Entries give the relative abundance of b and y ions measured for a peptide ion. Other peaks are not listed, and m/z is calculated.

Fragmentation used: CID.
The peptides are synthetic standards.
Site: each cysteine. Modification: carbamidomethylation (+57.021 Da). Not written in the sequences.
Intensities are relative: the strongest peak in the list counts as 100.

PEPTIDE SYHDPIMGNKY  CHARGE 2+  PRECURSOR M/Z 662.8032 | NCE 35
[
300.624=4% <b5^2+>;
310.176=7% <y2>;
357.166=1% <b6^2+>;
363.186=2% <y6^2+>;
388.162=15% <b3>;
411.713=2% <y7^2+>;
422.687=2% <b7^2+>;
424.219=3% <y3>;
451.197=2% <b8^2+>;
469.226=2% <y8^2+>;
481.241=70% <y4>;
503.188=55% <b4>;
508.219=6% <b9^2+>;
537.755=100% <y9^2+>;
572.266=79% <b10^2+>;
600.241=6% <b5>;
612.281=26% <y5>;
619.287=8% <y10^2+>;
713.325=26% <b6>;
725.365=2% <y6>;
822.418=83% <y7>;
844.366=26% <b7>;
901.387=11% <b8>;
937.445=30% <y8>;
1015.430=23% <b9>;
1074.504=6% <y9>;
1143.525=35% <b10>
]

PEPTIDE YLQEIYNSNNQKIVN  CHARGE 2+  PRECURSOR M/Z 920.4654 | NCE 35
[
345.213=2% <y3>;
405.213=5% <b3>;
473.308=5% <y4>;
515.767=2% <y9^2+>;
534.256=10% <b4>;
601.367=3% <y5>;
647.340=19% <b5>;
715.410=6% <y6>;
718.362=1% <y12^2+>;
748.362=14% <b12^2+>;
782.392=14% <y13^2+>;
804.904=70% <b13^2+>;
810.403=15% <b6>;
829.453=6% <y7>;
854.439=100% <b14^2+>;
924.446=4% <b7>;
1011.478=4% <b8>;
1030.528=17% <y9>;
1125.521=4% <b9>;
1193.591=28% <y10>;
1239.564=4% <b10>;
1306.675=6% <y11>;
1367.623=12% <b11>;
1435.718=4% <y12>;
1495.718=9% <b12>;
1608.802=13% <b13>
]

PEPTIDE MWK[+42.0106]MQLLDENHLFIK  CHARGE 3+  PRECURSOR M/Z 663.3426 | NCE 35
[
244.620=2% <b3^2+>;
260.197=2% <y2>;
318.127=9% <b2>;
386.229=2% <y6^2+>;
407.265=5% <y3>;
430.712=1% <b6^2+>;
450.751=3% <y7^2+>;
487.254=1% <b7^2+>;
488.233=18% <b3>;
508.264=4% <y8^2+>;
520.349=2% <y4>;
544.767=1% <b8^2+>;
564.806=5% <y9^2+>;
609.288=2% <b9^2+>;
621.348=10% <y10^2+>;
657.408=3% <y5>;
685.377=4% <y11^2+>;
734.839=1% <b11^2+>;
747.332=4% <b5>;
750.898=47% <y12^2+>;
771.451=3% <y6>;
791.381=4% <b12^2+>;
835.950=100% <y13^2+>;
860.416=4% <b6>;
864.915=4% <b13^2+>;
900.494=2% <y7>;
921.458=3% <b14^2+>;
928.990=35% <y14^2+>;
973.500=1% <b7>;
1015.521=7% <y8>;
1088.527=1% <b8>;
1128.605=2% <y9>;
1241.689=2% <y10>
]

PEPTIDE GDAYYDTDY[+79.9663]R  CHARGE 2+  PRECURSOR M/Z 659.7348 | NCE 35
[
244.093=6% <b3>;
375.129=1% <y5^2+>;
407.156=18% <b4>;
418.149=27% <y2>;
456.660=2% <y6^2+>;
533.176=9% <y3>;
538.192=18% <y7^2+>;
570.219=29% <b5>;
573.711=21% <y8^2+>;
631.224=6% <y9^2+>;
634.223=25% <y4>;
685.246=9% <b6>;
749.250=64% <y5>;
786.294=5% <b7>;
901.321=17% <b8>;
912.313=100% <y6>;
1075.377=14% <y7>;
1144.351=3% <b9>;
1146.414=2% <y8>
]

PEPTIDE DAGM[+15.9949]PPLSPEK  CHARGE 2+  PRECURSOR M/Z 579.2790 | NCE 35
[
187.071=2% <b2>;
244.093=9% <b3>;
373.208=11% <y3>;
384.219=2% <y7^2+>;
391.128=46% <b4>;
457.736=3% <y8^2+>;
460.240=8% <y4>;
486.247=12% <y9^2+>;
521.766=2% <y10^2+>;
670.377=2% <y6>;
698.318=6% <b7>;
767.430=100% <y7>;
785.350=6% <b8>;
971.487=2% <y9>;
1011.445=1% <b10>
]

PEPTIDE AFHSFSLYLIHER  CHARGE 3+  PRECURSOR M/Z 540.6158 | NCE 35
[
175.119=6% <y1>;
219.113=6% <b2>;
221.114=13% <y3^2+>;
277.656=13% <y4^2+>;
304.162=16% <y2>;
334.198=19% <y5^2+>;
339.156=3% <b6^2+>;
356.172=23% <b3>;
415.730=26% <y6^2+>;
441.220=87% <y3>;
443.204=10% <b4>;
472.272=3% <y7^2+>;
477.229=10% <b8^2+>;
515.788=13% <y8^2+>;
554.305=74% <y4>;
589.322=26% <y9^2+>;
590.272=6% <b5>;
632.838=58% <y10^2+>;
658.843=16% <b11^2+>;
667.389=45% <y5>;
677.304=3% <b6>;
701.367=100% <y11^2+>;
723.364=3% <b12^2+>;
790.388=16% <b7>;
830.452=16% <y6>;
953.452=26% <b8>;
1066.536=16% <b9>;
1179.620=3% <b10>
]

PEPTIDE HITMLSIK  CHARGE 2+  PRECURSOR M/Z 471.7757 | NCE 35
[
147.113=4% <y1>;
251.150=36% <b2>;
260.197=2% <y2>;
347.229=3% <y3>;
352.198=1% <b3>;
460.313=2% <y4>;
483.238=1% <b4>;
591.353=4% <y5>;
596.323=5% <b5>;
683.354=8% <b6>;
692.401=100% <y6>;
796.439=5% <b7>;
805.485=25% <y7>
]

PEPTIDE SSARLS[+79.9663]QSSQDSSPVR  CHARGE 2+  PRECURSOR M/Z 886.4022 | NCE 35
[
371.240=8% <y3>;
402.210=8% <b4>;
458.272=8% <y4>;
515.294=8% <b5>;
545.304=100% <y5>;
660.331=10% <y6>;
682.292=2% <b6>;
763.852=5% <y13^2+>;
788.390=9% <y7>;
799.346=8% <b15^2+>;
810.351=11% <b7>;
842.886=1% <y15^2+>;
875.422=9% <y8>;
897.383=1% <b8>;
962.454=23% <y9>;
984.415=1% <b9>;
1090.512=20% <y10>;
1112.473=4% <b10>;
1227.500=37% <b11>;
1257.511=7% <y11>;
1314.532=1% <b12>;
1370.595=3% <y12>;
1401.564=2% <b13>;
1597.685=5% <b15>
]

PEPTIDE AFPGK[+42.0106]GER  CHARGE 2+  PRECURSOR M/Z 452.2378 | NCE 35
[
219.113=6% <b2>;
343.185=100% <y6^2+>;
588.310=1% <y5>;
685.363=20% <y6>
]

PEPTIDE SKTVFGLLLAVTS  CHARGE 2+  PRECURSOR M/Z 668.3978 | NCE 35
[
207.098=15% <y2>;
216.134=3% <b2>;
306.166=5% <y3>;
317.182=3% <b3>;
367.216=2% <b7^2+>;
377.203=7% <y4>;
416.250=11% <b4>;
480.300=4% <b9^2+>;
490.287=15% <y5>;
515.818=6% <b10^2+>;
563.319=20% <b5>;
565.353=17% <b11^2+>;
603.371=37% <y6>;
615.876=32% <b12^2+>;
620.340=5% <b6>;
624.882=3% <y12^2+>;
716.455=3% <y7>;
733.424=50% <b7>;
773.477=14% <y8>;
846.508=34% <b8>;
920.545=17% <y9>;
959.592=42% <b9>;
1019.614=2% <y10>;
1030.630=38% <b10>;
1120.661=4% <y11>;
1129.698=100% <b11>
]

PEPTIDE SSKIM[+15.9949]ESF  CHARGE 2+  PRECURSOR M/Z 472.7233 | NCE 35
[
166.086=59% <y1>;
175.071=12% <b2>;
253.118=33% <y2>;
303.166=7% <b3>;
346.668=6% <b6^2+>;
382.161=20% <y3>;
390.184=72% <b7^2+>;
416.250=16% <b4>;
429.207=5% <y7^2+>;
529.196=14% <y4>;
563.286=44% <b5>;
642.280=13% <y5>;
692.328=48% <b6>;
770.375=28% <y6>;
779.360=100% <b7>;
857.407=2% <y7>
]

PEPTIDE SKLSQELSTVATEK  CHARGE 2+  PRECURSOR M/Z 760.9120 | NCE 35
[
216.134=6% <b2>;
276.155=5% <y2>;
329.218=16% <b3>;
377.203=16% <y3>;
416.250=8% <b4>;
424.740=1% <y8^2+>;
448.240=30% <y4>;
487.761=1% <b9^2+>;
537.295=1% <b10^2+>;
544.309=8% <b5>;
547.309=10% <y5>;
553.290=5% <y10^2+>;
572.814=2% <b11^2+>;
596.806=4% <y11^2+>;
648.356=21% <y6>;
653.348=3% <y12^2+>;
673.352=20% <b6>;
687.859=2% <b13^2+>;
717.396=16% <y13^2+>;
735.388=69% <y7>;
786.436=22% <b7>;
848.472=52% <y8>;
873.468=10% <b8>;
974.515=10% <b9>;
977.515=53% <y9>;
1073.584=26% <b10>;
1105.573=29% <y10>;
1144.621=22% <b11>;
1192.606=100% <y11>;
1245.668=10% <b12>;
1305.690=79% <y12>;
1374.711=13% <b13>
]